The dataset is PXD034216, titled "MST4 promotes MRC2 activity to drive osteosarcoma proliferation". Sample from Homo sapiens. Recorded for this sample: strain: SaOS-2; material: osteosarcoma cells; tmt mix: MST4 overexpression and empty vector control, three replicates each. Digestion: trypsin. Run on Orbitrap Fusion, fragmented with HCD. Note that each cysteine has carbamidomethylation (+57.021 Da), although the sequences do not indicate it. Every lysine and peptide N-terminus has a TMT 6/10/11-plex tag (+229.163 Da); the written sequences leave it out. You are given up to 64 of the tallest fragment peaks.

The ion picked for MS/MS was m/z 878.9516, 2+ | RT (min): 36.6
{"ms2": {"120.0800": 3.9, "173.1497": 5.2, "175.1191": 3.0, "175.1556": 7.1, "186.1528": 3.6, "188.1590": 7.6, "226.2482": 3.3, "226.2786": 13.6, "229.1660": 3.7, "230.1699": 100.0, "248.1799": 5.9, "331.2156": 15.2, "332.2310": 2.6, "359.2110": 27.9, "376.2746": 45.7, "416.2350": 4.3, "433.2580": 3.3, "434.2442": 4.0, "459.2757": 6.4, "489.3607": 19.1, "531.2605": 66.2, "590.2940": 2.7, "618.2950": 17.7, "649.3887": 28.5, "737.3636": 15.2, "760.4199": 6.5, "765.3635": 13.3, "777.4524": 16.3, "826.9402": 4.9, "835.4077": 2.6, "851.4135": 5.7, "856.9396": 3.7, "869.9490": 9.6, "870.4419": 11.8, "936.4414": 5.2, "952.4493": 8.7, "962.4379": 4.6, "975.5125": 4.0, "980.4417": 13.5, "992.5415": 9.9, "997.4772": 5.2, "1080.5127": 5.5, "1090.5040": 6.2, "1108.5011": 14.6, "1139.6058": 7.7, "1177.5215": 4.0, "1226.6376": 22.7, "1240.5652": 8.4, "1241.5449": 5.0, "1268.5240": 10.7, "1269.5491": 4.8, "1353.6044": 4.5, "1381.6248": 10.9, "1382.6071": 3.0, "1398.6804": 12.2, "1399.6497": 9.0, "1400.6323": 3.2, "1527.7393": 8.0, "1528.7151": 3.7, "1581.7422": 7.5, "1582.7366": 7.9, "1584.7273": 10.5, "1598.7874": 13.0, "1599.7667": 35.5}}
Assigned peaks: {"y1": 376.2746, "y2": 489.3607, "y3": 649.3887, "y4": 777.4524, "y6": 992.5415, "y7": 1139.6058, "y8": 1226.6376, "y10": 1398.6804, "b1": 359.2110, "b2": 416.2350, "b3": 531.2605, "b4": 618.2950, "b5": 765.3635, "b7": 980.4417, "b8": 1108.5011, "b9": 1268.5240, "b10": 1381.6248, "y4-NH3": 760.4199, "y6-NH3": 975.5125, "b7-H2O": 962.4379, "b8-H2O": 1090.5040, "a1": 331.2156, "a4": 590.2940, "a5": 737.3636, "a7": 952.4493, "a8": 1080.5127, "prec-H2O++": 869.9490, "prec-NH3++": 870.4419, "imm(F)": 120.0800, "tag ion": 230.1699}
Sequence: EGDSFNTQCLK
Certainty: 0.99
Elemental formula: C69[13C]8H123N17[15N]2O25S
Theoretical neutral mass: 1755.8867 Da
Precursor error: +1.1 ppm
Matched intensity: 70%
Cleavages seen: 9 of 10
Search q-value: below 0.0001
Protein match: Trafficking protein particle complex subunit 12 (TRAPPC12, Q8WVT3)
Protein positions: 723-733
Neutral mass: 1755.889 Da
Order not fixed by the main ion series: N6-T7